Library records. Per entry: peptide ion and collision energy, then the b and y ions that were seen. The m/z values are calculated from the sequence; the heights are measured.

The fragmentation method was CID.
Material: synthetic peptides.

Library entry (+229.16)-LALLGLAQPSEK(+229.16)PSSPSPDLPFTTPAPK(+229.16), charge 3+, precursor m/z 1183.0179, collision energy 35
343.254	3	b(1)
376.276	2	y(1)
414.291	15	b(2)
473.328	51	y(2)
527.375	29	b(3)
544.366	8	y(3)
640.460	36	b(4)
641.418	61	y(4)
697.481	34	b(5)
706.903	3	y(11)^2
742.466	19	y(5)
798.945	3	y(13)^2
810.565	38	b(6)
840.527	56	b(12)^2
842.461	3	y(14)^2
843.514	9	y(6)
881.602	53	b(7)
889.053	3	b(13)^2
932.569	6	b(14)^2
934.504	10	y(16)^2
976.085	38	b(15)^2
990.582	5	y(7)
1009.661	100	b(8)
1024.611	2	b(16)^2
1068.127	35	b(17)^2
1087.635	67	y(8)
1106.714	1	b(9)
1113.133	22	y(17)^2
1193.745	3	b(10)
1200.719	50	y(9)
1221.170	9	y(19)^2
1230.709	62	b(20)^2
1269.696	80	y(20)^2
1279.236	2	b(21)^2
1315.746	3	y(10)
1322.788	13	b(11)
1333.726	24	y(21)^2
1352.770	7	b(22)^2
1369.244	27	y(22)^2
1403.294	9	b(23)^2
1412.799	21	y(11)
1425.786	11	y(23)^2
1454.297	40	y(24)^2
1499.831	3	y(12)
1502.344	4	b(25)^2
1510.839	20	y(25)^2
1537.863	35	b(26)^2
1567.381	15	y(26)^2
1596.883	25	y(13)
1602.900	16	y(27)^2
1680.046	29	b(12)
1683.916	6	y(14)
1770.948	2	y(15)
1864.131	3	b(14)
1868.000	18	y(16)
1951.163	3	b(15)

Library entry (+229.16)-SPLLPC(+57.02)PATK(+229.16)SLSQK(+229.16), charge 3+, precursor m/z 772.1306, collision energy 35
317.202	21	b(1)
376.276	16	y(1)
504.334	4	y(2)
527.339	17	b(3)
574.874	5	y(6)^2
591.366	13	y(3)
625.398	8	y(7)^2
640.423	46	b(4)
660.916	2	y(8)^2
704.450	7	y(4)
709.443	20	y(9)^2
737.476	2	b(5)
762.455	13	b(10)^2
789.458	4	y(10)^2
791.482	12	y(5)
805.971	10	b(11)^2
837.984	85	y(11)^2
862.513	11	b(12)^2
894.526	23	y(12)^2
897.507	7	b(6)
906.029	5	b(13)^2
951.068	2	y(13)^2
970.058	10	b(14)^2
999.595	100	y(14)^2
1065.596	3	b(8)
1148.740	4	y(6)
1166.644	1	b(9)
1249.788	4	y(7)
1417.878	5	y(9)
1577.909	1	y(10)
1674.961	5	y(11)

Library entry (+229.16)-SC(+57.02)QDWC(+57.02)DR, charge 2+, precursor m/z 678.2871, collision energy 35
290.146	2	y(2)
317.202	3	b(1)
450.177	2	y(3)
477.233	4	b(2)
605.291	6	b(3)
636.256	96	y(4)
720.318	100	b(4)
751.283	4	y(5)
879.341	3	y(6)
906.398	11	b(5)
1039.372	5	y(7)
1066.428	5	b(6)
1181.455	29	b(7)